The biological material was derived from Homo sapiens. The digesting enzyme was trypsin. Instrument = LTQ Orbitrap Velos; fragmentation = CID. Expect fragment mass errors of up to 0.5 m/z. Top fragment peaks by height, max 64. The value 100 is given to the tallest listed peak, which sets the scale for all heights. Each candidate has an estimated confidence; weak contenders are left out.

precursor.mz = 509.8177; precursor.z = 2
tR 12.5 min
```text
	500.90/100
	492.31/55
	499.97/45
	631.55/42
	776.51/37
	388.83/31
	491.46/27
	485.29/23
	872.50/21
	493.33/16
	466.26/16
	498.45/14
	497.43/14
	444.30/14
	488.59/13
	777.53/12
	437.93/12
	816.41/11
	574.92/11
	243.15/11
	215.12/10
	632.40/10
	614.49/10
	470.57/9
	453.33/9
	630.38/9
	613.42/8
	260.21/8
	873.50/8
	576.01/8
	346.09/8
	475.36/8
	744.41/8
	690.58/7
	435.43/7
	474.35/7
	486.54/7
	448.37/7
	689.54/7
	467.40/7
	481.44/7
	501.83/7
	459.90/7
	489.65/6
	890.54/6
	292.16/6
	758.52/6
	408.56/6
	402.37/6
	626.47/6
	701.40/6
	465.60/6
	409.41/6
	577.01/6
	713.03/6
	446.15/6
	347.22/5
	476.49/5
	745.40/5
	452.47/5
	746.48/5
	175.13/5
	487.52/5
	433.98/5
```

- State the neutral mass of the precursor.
  Computed: 1017.621 Da. Method: (m/z − 1.00728) × 2.

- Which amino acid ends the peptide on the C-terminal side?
  K, that is, lysine.

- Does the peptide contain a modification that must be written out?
  Negative.

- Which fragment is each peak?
  a2 215.12
b2 243.15
y6^2 388.83
y7-H2O^2 444.30
y7^2 453.33
y4 485.29
prec-H2O^2 500.90
y5 613.42
b6 744.41
y6-H2O 758.52
y6 776.51
y6 iso1 777.53
b7 872.50
b7 iso1 873.50

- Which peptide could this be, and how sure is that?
  LEYKPIKK
Reliability: probable

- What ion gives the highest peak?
  The peak at m/z 500.90 is assigned to prec-H2O^2, which represents the whole peptide after loss of water.

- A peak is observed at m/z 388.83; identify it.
  m/z 388.83 represents y6^2, namely the last 6 residues (YKPIKK), charge 2+.

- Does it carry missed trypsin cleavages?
  No cut occurred after K7, so the count is 1.